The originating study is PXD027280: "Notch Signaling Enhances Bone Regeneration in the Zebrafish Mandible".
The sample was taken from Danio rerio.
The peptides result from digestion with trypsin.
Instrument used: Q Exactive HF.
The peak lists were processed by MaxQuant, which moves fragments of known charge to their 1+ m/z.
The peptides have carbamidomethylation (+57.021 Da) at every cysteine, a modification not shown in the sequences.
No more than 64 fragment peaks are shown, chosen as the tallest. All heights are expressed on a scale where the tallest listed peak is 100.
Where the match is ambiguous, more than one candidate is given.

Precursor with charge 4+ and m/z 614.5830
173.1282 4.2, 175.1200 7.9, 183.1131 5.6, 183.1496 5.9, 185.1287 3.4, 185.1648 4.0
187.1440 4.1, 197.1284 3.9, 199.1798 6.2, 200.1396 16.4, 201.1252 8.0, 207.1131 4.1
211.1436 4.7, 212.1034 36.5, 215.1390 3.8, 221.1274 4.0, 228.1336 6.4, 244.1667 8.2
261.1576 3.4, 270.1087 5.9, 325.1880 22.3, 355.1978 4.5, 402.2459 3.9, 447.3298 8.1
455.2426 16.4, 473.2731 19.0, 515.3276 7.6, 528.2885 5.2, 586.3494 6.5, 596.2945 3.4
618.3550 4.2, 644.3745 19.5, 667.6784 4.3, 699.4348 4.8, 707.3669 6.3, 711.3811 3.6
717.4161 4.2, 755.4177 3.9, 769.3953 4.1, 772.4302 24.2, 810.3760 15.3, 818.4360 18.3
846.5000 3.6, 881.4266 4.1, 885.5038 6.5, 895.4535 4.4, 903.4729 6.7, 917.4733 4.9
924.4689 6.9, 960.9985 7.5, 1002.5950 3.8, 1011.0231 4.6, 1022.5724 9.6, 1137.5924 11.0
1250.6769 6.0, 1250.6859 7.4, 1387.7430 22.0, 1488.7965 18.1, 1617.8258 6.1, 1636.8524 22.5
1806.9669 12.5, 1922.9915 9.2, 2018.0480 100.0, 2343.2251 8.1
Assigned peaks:
175.12 → y1 +R
402.25 → y3 +NL
515.33 → y4 +L
644.37 → y5 +E
772.43 → y6 +Q
885.50 → y7 +L
1022.57 → y8 +H
1137.59 → y9 +D
1250.69 → y10 +L
1387.74 → y11 +H
1488.80 → y12 +T
818.44 → y13(2+) +F
903.47 → y15(2+) +GI
961.00 → y16(2+) +D
2018.05 → y17 +P
211.14 → b2 +IP
325.19 → b3 +N
707.37 → b7
755.42 → y6-NH3
1617.83 → y13-H2O
1922.99 → b17-H2O
183.15 → a2
200.14 → internal NL-CO
212.10 → internal PN
228.13 → internal NL
261.16 → internal IF
270.11 → internal PDG
Proposed peptide: IPNLPDGIFTHLDHLQELNLR, confident, 99%
Elemental formula: C111H175N31O32 | Calculated mass: 2454.3019 Da | Mass error: +0.4 ppm | Explained intensity: 62% | Bonds covered: 18 of 20 | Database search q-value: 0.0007 | Taxon: Danio rerio | Neutral mass: 2454.303 Da | Order not shown by the fragments: I1-P2, N19-L20